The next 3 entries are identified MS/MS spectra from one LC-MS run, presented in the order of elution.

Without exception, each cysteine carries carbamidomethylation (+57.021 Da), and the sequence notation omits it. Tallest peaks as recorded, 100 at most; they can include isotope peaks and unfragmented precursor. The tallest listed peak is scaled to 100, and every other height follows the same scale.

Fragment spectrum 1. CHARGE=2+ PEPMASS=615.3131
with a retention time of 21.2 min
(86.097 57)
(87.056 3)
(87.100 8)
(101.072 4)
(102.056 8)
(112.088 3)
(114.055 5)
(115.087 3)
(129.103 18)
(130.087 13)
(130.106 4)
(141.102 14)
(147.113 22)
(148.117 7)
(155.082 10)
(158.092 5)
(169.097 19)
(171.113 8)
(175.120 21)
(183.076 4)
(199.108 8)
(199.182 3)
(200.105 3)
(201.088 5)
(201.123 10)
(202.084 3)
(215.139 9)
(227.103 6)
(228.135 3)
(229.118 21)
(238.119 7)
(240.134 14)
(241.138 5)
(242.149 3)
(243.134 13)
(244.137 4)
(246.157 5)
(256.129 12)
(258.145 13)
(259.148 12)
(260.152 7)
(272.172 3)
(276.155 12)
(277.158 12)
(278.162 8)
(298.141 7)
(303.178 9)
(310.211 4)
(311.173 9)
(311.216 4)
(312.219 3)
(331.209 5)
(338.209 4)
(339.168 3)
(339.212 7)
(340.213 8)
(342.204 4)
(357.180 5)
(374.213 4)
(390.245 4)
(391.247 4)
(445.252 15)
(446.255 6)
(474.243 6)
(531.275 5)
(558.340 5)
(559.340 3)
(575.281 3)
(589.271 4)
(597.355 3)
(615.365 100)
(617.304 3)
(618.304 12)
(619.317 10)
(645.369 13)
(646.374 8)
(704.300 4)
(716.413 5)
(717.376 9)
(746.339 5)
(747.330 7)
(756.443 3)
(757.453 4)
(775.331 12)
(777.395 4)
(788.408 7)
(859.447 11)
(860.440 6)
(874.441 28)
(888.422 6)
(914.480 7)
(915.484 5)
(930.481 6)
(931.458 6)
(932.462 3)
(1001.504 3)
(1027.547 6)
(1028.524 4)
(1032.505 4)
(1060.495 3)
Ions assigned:
175.120  y1 +R
303.178  y2 +Q
531.275  y4 +PM
618.304  y5 +S
717.376  y6 +V
788.408  y7 +A
859.447  y8 +A
930.481  y9 +A
1027.547  y10 +P
158.092  y1-NH3
101.072  Imm-Q
112.088  Imm-R-NH3
Peptide: TTPAAAVSPMQR
Confidence: 0.90
PTMs: none; Theoretical neutral mass: 1228.6234 Da; Error: -9.6 ppm; Measured neutral mass: 1228.612 Da
Likely co-fragmented peptide: TPGTPGTPSYPR [z=2] - b2 199.108, b3 256.129, y2 272.172, b4 357.180, y5 619.317, y7 777.395, y8 874.441

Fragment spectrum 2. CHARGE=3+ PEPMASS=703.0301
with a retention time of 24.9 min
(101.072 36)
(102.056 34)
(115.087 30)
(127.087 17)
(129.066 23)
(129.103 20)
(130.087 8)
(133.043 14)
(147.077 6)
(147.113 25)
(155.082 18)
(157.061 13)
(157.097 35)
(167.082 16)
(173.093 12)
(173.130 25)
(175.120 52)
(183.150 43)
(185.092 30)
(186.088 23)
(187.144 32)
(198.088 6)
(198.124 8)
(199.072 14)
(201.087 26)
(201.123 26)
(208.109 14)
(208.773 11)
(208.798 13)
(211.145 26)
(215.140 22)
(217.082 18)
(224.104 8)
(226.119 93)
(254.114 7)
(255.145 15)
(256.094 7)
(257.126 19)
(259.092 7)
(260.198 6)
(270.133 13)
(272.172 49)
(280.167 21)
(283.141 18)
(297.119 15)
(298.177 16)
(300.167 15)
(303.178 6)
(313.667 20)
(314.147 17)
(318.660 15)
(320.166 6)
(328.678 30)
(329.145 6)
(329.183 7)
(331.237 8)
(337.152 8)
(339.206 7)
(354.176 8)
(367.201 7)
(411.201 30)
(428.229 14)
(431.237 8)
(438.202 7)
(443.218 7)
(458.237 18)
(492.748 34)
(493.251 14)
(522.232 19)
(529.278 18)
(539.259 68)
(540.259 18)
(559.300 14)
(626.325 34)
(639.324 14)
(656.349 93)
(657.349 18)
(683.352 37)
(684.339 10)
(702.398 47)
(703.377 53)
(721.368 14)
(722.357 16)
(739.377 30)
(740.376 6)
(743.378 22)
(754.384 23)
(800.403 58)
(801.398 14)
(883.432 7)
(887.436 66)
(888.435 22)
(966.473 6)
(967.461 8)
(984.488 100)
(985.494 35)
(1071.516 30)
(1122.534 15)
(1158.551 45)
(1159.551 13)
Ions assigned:
175.120  y1 +R
303.178  y2 +Q
431.237  y3 +Q
559.300  y4 +Q
656.349  y5 +P
328.678  y5(2+)
743.378  y6 +S
800.403  y7 +G
887.436  y8 +S
984.488  y9 +P
492.748  y9(2+)
1071.516  y10 +S
1158.551  y11 +S
201.123  b2 +LS
298.177  b3 +P
739.377  b7
639.324  y5-NH3
320.166  y5-NH3(2+)
966.473  y9-H2O
967.461  y9-NH3
280.167  b3-H2O
721.368  b7-H2O
173.130  a2
283.141  internal PQG
314.147  internal QGQ
329.145  internal SPSG
339.206  internal QPL
354.176  internal QQP
411.201  internal PQGQ
539.259  internal PQGQQ
101.072  Imm-Q
329.183  y5(2+) isotope
493.251  y9(2+) isotope
540.259  internal PQGQQ isotope
657.349  y5 isotope
740.376  b7 isotope
888.435  y8 isotope
985.494  y9 isotope
1159.551  y11 isotope
Peptide: LSPQGQQPLSSPSGSPQQQR
Confidence: 0.99
PTMs: none; Theoretical neutral mass: 2106.0454 Da; Error: +10.9 ppm; Measured neutral mass: 2106.068 Da

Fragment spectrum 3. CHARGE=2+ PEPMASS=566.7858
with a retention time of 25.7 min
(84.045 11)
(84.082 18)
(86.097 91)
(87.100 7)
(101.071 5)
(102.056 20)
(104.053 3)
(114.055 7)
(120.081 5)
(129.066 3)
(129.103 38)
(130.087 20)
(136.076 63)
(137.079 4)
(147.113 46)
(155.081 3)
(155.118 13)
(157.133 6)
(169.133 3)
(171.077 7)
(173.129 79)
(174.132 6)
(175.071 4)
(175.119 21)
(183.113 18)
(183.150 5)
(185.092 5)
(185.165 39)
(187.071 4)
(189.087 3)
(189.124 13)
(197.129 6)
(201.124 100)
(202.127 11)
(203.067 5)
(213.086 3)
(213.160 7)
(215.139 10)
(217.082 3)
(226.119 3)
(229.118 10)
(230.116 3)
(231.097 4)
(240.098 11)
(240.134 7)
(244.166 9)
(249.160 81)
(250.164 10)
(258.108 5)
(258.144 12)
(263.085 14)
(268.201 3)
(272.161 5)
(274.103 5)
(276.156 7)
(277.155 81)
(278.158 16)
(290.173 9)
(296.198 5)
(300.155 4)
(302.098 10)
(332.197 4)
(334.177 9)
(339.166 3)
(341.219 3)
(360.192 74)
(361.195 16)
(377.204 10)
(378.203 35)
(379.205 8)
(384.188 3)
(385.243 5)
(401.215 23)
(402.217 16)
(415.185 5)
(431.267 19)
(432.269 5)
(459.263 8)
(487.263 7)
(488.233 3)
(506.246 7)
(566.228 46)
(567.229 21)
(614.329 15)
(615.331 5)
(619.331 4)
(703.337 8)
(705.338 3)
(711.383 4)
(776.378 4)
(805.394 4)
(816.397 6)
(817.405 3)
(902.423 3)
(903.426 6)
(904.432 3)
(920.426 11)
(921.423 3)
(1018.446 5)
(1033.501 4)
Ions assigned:
147.113  y1 +K
705.338  y7
776.378  y8 +A
114.055  b1 +(ac)-A
171.077  b2 +G
258.108  b3 +S
129.103  y1-H2O
130.087  y1-NH3
240.098  b3-H2O
339.166  b4-H2O
230.116  a3
84.082  Imm-K-NH3
Peptide: (ac)-AGSVADSDAAVK
Confidence: 0.90
PTMs: acetylation on the N-terminus; Theoretical neutral mass: 1131.5408 Da; Error: +14.3 ppm; Measured neutral mass: 1131.557 Da

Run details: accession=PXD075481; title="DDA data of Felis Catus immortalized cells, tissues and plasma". The specimen is from Felis catus. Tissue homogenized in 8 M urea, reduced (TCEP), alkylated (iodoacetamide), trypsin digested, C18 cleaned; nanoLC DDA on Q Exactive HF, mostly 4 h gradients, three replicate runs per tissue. Sample conditions: material: brain tissue; health: healthy. Proteolysis was carried out with trypsin. Instrument: Q Exactive HF, HCD.